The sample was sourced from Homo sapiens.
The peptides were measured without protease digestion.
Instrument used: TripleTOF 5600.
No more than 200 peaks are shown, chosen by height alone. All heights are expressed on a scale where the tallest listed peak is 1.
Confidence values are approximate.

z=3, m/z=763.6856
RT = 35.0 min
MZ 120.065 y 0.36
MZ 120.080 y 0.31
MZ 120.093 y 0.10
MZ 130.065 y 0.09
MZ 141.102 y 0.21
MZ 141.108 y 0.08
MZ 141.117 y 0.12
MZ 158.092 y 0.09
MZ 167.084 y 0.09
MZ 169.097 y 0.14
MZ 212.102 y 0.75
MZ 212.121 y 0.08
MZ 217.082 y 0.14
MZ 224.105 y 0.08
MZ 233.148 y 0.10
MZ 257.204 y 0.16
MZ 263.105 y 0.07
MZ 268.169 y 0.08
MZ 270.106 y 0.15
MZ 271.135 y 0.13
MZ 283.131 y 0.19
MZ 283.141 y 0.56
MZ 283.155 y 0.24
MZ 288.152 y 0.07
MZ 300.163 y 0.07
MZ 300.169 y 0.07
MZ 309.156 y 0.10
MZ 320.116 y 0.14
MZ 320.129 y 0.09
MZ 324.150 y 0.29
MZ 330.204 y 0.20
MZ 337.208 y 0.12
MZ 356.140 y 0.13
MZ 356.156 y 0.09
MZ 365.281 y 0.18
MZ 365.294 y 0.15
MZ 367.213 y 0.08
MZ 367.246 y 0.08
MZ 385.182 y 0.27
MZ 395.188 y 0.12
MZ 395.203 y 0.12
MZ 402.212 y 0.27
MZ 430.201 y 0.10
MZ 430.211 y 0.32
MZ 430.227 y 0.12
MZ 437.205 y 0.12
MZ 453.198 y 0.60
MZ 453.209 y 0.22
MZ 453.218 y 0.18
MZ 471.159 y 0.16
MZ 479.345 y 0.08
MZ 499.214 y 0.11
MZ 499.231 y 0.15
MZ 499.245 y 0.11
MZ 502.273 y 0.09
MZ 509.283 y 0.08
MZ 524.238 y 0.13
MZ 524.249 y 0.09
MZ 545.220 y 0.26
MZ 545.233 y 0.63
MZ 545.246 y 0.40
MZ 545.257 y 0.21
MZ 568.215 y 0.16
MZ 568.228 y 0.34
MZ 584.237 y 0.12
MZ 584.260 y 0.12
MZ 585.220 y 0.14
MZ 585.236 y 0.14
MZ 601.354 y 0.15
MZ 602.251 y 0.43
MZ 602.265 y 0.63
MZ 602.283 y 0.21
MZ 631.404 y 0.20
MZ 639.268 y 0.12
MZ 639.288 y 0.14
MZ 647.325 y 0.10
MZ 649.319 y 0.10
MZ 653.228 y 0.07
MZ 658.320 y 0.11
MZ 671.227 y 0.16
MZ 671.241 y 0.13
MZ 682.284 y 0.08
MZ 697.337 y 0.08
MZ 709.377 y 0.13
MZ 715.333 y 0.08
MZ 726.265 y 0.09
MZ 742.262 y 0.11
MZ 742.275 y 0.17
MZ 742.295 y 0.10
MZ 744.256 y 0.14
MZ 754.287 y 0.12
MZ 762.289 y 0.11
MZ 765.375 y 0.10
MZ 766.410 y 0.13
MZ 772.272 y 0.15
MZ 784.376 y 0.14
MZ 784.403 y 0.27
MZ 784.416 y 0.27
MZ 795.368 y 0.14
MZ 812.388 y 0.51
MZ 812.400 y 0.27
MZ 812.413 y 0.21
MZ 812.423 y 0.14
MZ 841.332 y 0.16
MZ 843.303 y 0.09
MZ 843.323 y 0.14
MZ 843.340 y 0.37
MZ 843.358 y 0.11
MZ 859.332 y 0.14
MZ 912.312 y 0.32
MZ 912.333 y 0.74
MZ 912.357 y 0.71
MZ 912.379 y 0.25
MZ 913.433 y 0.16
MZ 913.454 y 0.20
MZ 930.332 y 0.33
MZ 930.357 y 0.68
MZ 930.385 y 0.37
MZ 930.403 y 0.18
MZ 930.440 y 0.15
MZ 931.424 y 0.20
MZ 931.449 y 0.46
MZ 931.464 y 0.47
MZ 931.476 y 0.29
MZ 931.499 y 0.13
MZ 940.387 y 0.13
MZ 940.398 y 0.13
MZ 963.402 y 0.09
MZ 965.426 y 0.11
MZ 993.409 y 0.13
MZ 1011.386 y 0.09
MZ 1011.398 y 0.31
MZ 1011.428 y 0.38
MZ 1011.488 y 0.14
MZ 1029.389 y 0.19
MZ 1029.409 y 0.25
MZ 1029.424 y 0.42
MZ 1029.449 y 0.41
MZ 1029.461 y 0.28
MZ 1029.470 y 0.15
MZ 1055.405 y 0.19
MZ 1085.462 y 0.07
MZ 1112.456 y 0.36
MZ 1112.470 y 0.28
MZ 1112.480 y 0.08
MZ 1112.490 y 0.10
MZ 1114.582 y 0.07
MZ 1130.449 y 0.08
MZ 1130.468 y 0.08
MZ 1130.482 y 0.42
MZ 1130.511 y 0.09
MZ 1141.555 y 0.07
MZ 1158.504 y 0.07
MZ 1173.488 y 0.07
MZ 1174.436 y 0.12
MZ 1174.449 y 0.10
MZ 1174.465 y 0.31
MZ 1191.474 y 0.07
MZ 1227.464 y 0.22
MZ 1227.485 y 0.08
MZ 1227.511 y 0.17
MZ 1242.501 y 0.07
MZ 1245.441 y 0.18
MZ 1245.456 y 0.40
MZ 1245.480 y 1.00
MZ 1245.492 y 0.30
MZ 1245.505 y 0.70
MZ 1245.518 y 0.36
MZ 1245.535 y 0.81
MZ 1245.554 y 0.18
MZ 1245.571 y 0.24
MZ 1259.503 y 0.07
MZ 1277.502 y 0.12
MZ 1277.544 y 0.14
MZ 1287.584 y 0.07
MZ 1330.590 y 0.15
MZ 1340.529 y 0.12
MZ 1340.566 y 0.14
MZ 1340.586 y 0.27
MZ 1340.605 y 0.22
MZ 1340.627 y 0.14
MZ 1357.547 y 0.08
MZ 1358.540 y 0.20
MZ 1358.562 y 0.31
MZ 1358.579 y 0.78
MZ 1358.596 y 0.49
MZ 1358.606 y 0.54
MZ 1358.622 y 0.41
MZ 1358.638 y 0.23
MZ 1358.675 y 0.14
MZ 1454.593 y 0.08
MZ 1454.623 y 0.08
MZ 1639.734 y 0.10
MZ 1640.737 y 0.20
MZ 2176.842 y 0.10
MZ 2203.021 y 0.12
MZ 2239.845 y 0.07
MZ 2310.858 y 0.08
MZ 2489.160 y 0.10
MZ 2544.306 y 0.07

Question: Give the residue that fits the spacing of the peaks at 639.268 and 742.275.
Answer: For a gap of 103.007, the match is cysteine (C), with residue mass 103.009.

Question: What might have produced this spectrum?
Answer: APPEEDCTSVTDLPNAFDGPIT [99%]

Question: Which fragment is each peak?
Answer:
120.065 → y1
120.080 → imm F
141.102 → a2
169.097 → b2
233.148 → y2
268.169 → int(GPI)
270.106 → int(DGP)
283.141 → int(PNA)
288.152 → int(TSV)
320.129 → int(FDG)
330.204 → y3
395.188 → b4
430.211 → int(PNAF)
453.198 → int(PPEE)
524.238 → b5
545.233 → int(PNAFD)
568.228 → int(PPEED)
602.265 → int(PNAFDG)
639.268 → b6
649.319 → y6
671.241 → int(PPEEDC)
742.275 → b7
843.323 → b8
912.333 → b9-H2O
913.433 → y9-H2O
930.357 → b9
931.449 → y9
1011.398 → b10-H2O
1029.424 → b10
1112.456 → b11-H2O
1130.482 → b11
1141.555 → y11-H2O
1227.464 → b12-H2O
1245.492 → b12
1330.590 → a13
1340.586 → b13-H2O
1358.579 → b13
1640.737 → b16

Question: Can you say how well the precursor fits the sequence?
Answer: Error in ppm: +8.5 (calculated m/z 763.6791).

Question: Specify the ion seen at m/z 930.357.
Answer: m/z 930.357 corresponds to b9, i.e. the first 9 residues (APPEEDCTS), charge 1+.